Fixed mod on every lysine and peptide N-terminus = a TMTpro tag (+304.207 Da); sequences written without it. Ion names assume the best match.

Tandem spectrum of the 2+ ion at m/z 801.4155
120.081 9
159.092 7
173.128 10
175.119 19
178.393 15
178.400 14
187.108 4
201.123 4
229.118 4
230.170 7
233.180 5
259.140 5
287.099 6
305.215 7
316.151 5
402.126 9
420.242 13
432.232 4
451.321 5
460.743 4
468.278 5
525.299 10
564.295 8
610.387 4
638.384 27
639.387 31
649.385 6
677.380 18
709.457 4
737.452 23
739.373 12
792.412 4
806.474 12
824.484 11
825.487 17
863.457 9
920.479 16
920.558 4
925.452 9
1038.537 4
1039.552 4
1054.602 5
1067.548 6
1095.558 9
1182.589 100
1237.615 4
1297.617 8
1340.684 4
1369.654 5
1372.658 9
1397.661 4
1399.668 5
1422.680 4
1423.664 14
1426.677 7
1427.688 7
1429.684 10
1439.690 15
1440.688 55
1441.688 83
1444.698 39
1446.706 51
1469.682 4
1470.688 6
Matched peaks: 120.081 [imm F], 159.092 [imm W], 175.119 [y1], 259.140 [y2-NH3], 305.215 [whole tag], 420.242 [b1], 564.295 [b3], 649.385 [a4], 677.380 [b4], 739.373 [y7], 792.412 [parent-H2O^2], 863.457 [b5], 920.479 [b6], 925.452 [y8], 1038.537 [y9], 1039.552 [a7], 1067.548 [b7], 1095.558 [y10], 1182.589 [y11], 1237.615 [b9-H2O]
Rank 1: DSGLWGFSTATR, 0.99
Mods: only the fixed ones
Chemical formula: C65[13C]7H109N17[15N]2O22
Mass error: -0.4 ppm
Protein: Cytochrome b-c1 complex subunit 1, mitochondrial (COR1, P07256)
Residues the ladder does not order: S8-T11

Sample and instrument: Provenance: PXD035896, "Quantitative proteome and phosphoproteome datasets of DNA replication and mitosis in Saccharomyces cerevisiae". Biological source: Saccharomyces cerevisiae. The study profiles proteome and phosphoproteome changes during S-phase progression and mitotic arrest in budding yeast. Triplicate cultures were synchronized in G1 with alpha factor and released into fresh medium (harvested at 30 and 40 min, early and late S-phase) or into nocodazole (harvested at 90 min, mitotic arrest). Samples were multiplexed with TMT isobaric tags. Sample details: strain: W303; material: cells; genotype: wild type; medium: YEPD (yeast extract, peptone, glucose); method: TMT isobaric labelling. Proteins were digested with trypsin. Fragmentation was done with HCD.